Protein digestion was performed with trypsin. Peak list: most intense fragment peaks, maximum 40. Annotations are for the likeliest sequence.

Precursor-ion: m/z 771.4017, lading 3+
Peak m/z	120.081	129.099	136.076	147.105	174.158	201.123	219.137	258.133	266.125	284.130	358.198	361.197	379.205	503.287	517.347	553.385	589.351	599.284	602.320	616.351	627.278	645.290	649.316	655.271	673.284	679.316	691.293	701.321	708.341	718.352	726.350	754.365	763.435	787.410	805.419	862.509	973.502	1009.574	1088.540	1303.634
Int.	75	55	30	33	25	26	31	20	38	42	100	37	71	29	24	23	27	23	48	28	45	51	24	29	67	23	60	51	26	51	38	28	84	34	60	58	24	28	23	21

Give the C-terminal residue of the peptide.
Lysine, written K.

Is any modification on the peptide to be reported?
None to report.

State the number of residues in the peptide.
It contains 20 residues.

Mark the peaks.
  503.287 y4
  763.435 y6
  862.509 y7
  1009.574 y8
  266.125 b2
  379.205 b3
  589.351 b5
  805.419 b7
  973.502 b9
  1088.540 b10
  1303.634 b12
  361.197 b3-H2O
  787.410 b7-H2O
  120.081 F immonium

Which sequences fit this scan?
HQIPLESPADTNFVFLDLQK [0.99]